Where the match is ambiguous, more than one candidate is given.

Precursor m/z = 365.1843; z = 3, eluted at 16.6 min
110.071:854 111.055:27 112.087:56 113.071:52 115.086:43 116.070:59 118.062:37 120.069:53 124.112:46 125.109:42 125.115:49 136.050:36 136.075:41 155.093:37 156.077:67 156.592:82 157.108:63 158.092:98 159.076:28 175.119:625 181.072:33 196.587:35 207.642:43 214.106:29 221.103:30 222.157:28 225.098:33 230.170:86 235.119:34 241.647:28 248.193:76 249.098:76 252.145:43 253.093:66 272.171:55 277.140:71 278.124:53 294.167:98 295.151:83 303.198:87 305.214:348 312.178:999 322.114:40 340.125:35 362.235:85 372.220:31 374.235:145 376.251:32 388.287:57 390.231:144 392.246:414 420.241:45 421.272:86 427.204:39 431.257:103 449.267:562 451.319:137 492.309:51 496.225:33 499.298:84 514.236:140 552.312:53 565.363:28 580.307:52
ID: (tmtpro)-SGMSDHR 99%
Modifications: a TMTpro tag on the N-terminus
Chemical formula: C37[13C]7H73N13[15N]2O15S
Theoretical neutral mass: 1092.5307 Da
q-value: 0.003
Measured neutral mass: 1092.531 Da
Peptide ends: one end was not made by the enzyme
Order not shown by the fragments: none
Annotated peaks: imm H (110.07) | imm R-NH3 (112.09) | y(2)^2 (156.59) | y(1)-H2O (157.11) | y(1)-NH3 (158.09) | y(1) (175.12) | y(3)^2 (214.11) | internal-DH-CO (225.10) | internal-DH (253.09) | y(2)-H2O (294.17) | y(2)-NH3 (295.15) | tag ion (305.21) | y(2) (312.18) | internal-SDH-H2O (322.11) | internal-SDH (340.13) | b(1) (392.25) | a(2) (421.27) | y(3) (427.20) | b(2)-H2O (431.26) | b(2) (449.27) | y(4)-H2O (496.23) | y(4) (514.24) | a(3) (552.31) | b(3) (580.31)

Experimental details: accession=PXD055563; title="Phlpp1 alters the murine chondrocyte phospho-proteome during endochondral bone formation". The origin of the sample is Mus musculus. Conditions of this sample: material: chondrocytes; extract: total protein (unenriched); fraction: 05. Digestion was done with trypsin. Instrument | Orbitrap Fusion Lumos.